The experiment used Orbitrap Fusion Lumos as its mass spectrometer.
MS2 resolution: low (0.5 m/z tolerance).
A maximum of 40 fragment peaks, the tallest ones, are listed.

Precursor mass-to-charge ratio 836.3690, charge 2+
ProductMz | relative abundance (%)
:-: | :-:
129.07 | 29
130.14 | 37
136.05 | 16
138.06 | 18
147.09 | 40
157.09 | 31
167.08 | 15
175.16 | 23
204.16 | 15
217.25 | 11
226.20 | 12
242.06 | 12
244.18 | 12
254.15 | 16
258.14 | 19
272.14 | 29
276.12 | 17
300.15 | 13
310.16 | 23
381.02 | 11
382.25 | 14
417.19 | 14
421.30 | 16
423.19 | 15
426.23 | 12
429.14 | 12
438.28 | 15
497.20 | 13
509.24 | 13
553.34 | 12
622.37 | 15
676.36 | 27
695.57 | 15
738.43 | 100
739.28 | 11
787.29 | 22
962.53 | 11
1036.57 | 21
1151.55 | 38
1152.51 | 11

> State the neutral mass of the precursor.
The calculation (m/z − 1.00728) × 2 returns 1670.723 Da.

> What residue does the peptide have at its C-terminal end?
That is lysine (K).

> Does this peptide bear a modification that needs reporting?
Yes, the peptide has phosphorylation on S6.

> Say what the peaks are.
147.09	y1 +K
276.12	y2 +E
423.19	y3 +F
438.28	b4
553.34	b5 +D
417.19	b7 2+ +S[Phospho]L
962.53	b8 +E
129.07	y1-H2O
130.14	y1-NH3
258.14	y2-H2O
167.08	b2-H2O
421.30	b4-NH3
622.37	b6-H3PO4
1036.57	b10-H3PO4
1151.55	b11-H3PO4
157.09	a2
254.15	a3
695.57	y12-H3PO4 2+ or y11 2+
787.29	precursor-H3PO4 2+
1152.51	b11-H3PO4 isotope

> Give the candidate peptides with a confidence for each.
ALPRDS[Phospho]LEGDDFEK - 0.99

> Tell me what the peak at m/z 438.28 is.
The peak at m/z 438.28 comes from b4, that is, the first 4 residues (ALPR), charge 1+.

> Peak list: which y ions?
y1, y2 and y3.